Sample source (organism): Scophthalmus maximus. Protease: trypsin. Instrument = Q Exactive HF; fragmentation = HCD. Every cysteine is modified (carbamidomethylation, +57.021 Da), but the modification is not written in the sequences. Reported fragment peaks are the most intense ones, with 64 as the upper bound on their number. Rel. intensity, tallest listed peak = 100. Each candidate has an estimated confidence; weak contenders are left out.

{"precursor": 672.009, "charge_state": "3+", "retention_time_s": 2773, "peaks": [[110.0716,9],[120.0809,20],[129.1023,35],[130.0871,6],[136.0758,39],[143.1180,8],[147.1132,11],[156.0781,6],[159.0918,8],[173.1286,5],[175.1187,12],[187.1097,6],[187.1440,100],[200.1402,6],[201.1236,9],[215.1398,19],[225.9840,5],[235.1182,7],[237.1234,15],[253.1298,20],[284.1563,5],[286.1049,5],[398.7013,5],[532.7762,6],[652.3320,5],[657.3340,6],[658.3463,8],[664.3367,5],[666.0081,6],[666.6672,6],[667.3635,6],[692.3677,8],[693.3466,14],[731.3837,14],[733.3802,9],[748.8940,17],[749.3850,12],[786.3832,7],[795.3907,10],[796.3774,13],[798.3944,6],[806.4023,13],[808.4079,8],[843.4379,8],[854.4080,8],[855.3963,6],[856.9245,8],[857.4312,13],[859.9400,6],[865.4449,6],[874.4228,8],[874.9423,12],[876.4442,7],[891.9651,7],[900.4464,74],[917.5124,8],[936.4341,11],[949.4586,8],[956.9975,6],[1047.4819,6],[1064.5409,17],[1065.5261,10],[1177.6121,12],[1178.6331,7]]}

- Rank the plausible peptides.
  TISTDYGVLKEDEGIAFR
Assignment confidence: 99%

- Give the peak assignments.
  {"F immonium": 120.08, "Y immonium": 136.08, "int(IS-CO)": 173.13, "y1": 175.12, "a2": 187.14, "int(IS)": 201.12, "b2": 215.14, "b3-H2O": 284.16, "y9²⁺": 532.78, "y12-H2O²⁺": 658.35, "parent-H2O³⁺": 666.01, "y12²⁺": 667.36, "y6": 692.37, "y13²⁺": 748.89, "y14²⁺": 806.40, "y15²⁺": 856.92, "y15²⁺ M+1": 857.43, "y16²⁺": 900.45, "y8": 936.43, "y17²⁺": 957.00, "y9": 1064.54, "y10": 1177.61}

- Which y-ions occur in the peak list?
  y1, y6, y8, y9, y10, y12, y13, y14, y15, y16 and y17.

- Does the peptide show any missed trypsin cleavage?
  Number missed: 1, directly after K10.

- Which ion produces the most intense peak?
  The ion a2 accounts for m/z 187.1440: the first 2 residues (TI), charge 1+, minus CO.

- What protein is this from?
  thioredoxin-dependent peroxiredoxin (F2P81_000867, A0A6A4TVQ8), residues 146 to 163 (other genes whose proteins hold it: 2).